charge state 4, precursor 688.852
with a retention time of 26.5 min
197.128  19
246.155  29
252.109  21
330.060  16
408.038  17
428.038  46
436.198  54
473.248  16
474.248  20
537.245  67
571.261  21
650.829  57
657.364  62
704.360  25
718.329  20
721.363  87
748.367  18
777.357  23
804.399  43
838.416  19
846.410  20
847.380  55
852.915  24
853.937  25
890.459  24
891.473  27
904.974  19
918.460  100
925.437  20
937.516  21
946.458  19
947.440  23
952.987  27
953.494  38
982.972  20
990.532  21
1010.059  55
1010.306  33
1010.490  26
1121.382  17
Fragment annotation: 436.198 = y4+, 537.245 = y5+ +T, 721.363 = y7+ +AL, 252.109 = b2+ +NH, 571.261 = b5+ +GYV, 718.329 = b6+ +F, 847.380 = b7+ +E, 804.399 = b15++, 853.937 = b16++ +V, 918.460 = b17++ +E, 473.248 = y5-CH4SO+, 657.364 = y7-CH4SO+
Top candidate: NHGYVFEVPSAHVGLVEPVALTGM(+15.99)GR, probability 90%
Intensity explained: 44%; Cleavages seen: 10 of 25; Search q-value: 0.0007; From protein: dTDP-glucose 4,6-dehydratase (CCNA_01439, A0A0H3C7C2); Protein positions: 194-219; Taxon: Caulobacter vibrioides; Neutral mass: 2751.379 Da

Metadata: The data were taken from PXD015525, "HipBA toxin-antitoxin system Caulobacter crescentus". Sample: Caulobacter vibrioides NA1000. Recorded for this sample: strain: NA1000; material: cells; genotype: wild type; time: exponential phase; medium: PYE; extract: SCX fraction, IMAC phosphopeptide enrichment. Protease: trypsin. Mass spectrometer: Q Exactive. Fragmentation method: HCD.